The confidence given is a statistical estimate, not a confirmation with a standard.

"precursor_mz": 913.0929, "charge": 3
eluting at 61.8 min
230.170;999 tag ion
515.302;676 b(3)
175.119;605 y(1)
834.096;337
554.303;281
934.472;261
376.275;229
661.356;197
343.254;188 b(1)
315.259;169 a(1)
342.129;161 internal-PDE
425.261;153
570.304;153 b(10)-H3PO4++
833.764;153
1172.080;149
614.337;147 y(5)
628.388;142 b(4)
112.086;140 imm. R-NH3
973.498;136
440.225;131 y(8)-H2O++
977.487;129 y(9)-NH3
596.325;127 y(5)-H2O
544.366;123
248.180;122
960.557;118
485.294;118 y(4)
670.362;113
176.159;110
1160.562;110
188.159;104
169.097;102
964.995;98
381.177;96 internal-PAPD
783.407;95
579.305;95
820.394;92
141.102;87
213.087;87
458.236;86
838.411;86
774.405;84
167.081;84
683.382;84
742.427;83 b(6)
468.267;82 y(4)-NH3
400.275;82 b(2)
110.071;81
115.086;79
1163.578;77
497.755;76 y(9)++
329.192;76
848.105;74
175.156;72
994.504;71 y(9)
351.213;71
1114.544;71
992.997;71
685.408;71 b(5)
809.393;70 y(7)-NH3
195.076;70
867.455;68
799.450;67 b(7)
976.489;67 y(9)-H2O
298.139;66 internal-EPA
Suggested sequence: (tmt)-LGDLGGGS(ph)RDLS(ph)PEPAPDEGPRR [high, 99%]
Modifications: a TMT 6/10/11-plex tag on the N-terminus, phosphorylation on S8 and phosphorylation on S12 | Molecular formula: C105[13C]4H180N33[15N]O44P2 | Theoretical neutral mass: 2736.2472 Da | Mass error: +3.5 ppm | Matched intensity: 51% | Bond coverage: 11 of 22 | Taxon: Homo sapiens | Observed mass: 2736.257 Da | Order not fixed by the main ion series: S8-E14, P15-D18, G20-R22

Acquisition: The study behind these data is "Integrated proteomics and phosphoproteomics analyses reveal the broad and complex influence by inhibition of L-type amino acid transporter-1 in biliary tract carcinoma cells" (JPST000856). The sample was obtained from Homo sapiens. The sample: strain: KKU-213; material: biliary tract cancer cells; extract: IMAC phosphopeptide enrichment. Digest: trypsin. Data were collected on Q Exactive.